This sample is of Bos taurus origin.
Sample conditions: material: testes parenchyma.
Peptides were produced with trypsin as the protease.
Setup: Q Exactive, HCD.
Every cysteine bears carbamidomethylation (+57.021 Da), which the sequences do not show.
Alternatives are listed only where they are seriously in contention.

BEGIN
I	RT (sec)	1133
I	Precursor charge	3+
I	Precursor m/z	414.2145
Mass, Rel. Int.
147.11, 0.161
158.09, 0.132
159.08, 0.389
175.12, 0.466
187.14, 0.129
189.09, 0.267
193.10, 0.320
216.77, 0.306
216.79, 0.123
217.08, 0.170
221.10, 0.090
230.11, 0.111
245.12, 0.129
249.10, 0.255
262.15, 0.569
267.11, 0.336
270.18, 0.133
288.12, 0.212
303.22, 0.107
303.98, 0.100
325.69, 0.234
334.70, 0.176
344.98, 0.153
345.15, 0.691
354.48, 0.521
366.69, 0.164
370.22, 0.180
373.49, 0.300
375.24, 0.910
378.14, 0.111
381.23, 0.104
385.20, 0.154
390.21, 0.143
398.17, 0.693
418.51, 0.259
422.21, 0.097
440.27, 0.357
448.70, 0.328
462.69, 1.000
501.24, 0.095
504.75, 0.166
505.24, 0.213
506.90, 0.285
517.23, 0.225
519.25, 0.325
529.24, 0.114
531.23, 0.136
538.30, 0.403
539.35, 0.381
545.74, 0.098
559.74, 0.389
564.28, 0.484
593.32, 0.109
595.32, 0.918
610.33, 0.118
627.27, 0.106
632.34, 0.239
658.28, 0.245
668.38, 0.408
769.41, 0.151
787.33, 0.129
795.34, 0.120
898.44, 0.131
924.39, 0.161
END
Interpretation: LTQEHIESQR, 99%
PTMs: none | Molecular formula: C51H85N17O19 | Calculated monoisotopic mass: 1239.6208 Da | Share of listed intensity explained: 16% | Protein match: von Hippel-Lindau tumor suppressor (VHL, A0ABI0NYS2) | Location: 176-185 | Neutral mass: 1239.622 Da | Order not fixed by the main ion series: T2-Q3, S8-Q9
Interpreted peaks: 175.12 (y1); 390.21 (y3); 519.25 (y4); 632.34 (y5); 769.41 (y6); 385.20 (y6^2); 898.44 (y7); 564.28 (y9^2); 158.09 (y1-NH3); 504.75 (y8-H2O^2); 505.24 (y8-NH3^2); 187.14 (a2)